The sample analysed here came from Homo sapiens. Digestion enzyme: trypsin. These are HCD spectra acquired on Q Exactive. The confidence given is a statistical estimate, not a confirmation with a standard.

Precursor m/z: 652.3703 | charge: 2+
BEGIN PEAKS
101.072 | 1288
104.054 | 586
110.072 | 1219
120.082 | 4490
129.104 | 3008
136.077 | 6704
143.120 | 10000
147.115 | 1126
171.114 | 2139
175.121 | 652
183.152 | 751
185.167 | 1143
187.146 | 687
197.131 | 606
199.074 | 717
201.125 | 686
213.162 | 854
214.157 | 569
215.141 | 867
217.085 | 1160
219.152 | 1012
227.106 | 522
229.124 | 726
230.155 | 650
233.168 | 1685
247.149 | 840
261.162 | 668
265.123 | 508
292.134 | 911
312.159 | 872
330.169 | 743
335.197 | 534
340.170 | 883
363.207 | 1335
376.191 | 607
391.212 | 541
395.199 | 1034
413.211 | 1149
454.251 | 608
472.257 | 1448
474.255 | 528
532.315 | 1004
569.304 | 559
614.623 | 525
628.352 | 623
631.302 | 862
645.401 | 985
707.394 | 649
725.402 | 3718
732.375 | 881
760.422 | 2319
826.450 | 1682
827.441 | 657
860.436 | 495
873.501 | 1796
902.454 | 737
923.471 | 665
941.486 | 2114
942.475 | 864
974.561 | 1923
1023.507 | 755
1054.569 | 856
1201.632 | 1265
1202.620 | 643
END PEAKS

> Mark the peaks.
147.115 y1 +K | 532.315 y5 | 645.401 y6 +L | 760.422 y7 +D | 974.561 y9 +TL | 217.085 b2 +ES | 330.169 b3 +I | 129.104 y1-H2O | 199.074 b2-H2O | 312.159 b3-H2O | 413.211 b4-H2O | 101.072 immonium Q

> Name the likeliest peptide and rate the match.
1. ESITLDLGSQIK, probability 0.99

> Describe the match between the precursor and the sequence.
Using the theoretical m/z of 652.3588, one obtains an error of +17.6 ppm.

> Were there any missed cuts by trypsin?
No missed sites.

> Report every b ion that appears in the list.
b2 and b3.

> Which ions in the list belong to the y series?
y1, y5, y6, y7 and y9.